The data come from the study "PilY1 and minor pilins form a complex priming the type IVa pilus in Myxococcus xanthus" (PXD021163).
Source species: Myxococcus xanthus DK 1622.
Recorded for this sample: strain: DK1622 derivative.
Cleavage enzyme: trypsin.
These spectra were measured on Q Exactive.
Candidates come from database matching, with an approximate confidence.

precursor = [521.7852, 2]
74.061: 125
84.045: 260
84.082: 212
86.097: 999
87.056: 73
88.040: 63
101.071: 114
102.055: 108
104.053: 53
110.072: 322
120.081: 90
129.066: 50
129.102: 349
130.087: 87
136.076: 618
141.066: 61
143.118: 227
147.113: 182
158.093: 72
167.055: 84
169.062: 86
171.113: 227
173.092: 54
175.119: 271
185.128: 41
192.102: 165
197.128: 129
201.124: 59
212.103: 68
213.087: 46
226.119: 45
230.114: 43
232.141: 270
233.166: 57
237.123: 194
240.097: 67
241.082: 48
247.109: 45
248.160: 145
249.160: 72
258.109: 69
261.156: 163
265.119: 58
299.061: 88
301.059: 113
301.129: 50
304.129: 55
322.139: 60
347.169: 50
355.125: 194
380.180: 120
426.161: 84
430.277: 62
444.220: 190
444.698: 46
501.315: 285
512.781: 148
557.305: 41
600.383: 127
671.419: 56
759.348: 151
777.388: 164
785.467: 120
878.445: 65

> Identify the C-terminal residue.
That is arginine (R).

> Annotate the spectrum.
175.119 is y1; 430.277 is y4; 501.315 is y5; 600.383 is y6; 671.419 is y7; 785.467 is y8; 258.109 is b2; 158.093 is y1-NH3; 240.097 is b2-H2O; 241.082 is b2-NH3; 355.125 is b3-NH3; 426.161 is b4-NH3; 101.071 is a1; 230.114 is a2; 512.781 is prec-H2O++; 84.045 is imm. E-H2O; 86.097 is imm. L/I; 87.056 is imm. N; 102.055 is imm. E

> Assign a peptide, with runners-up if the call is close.
1. QENAVAAALR - confident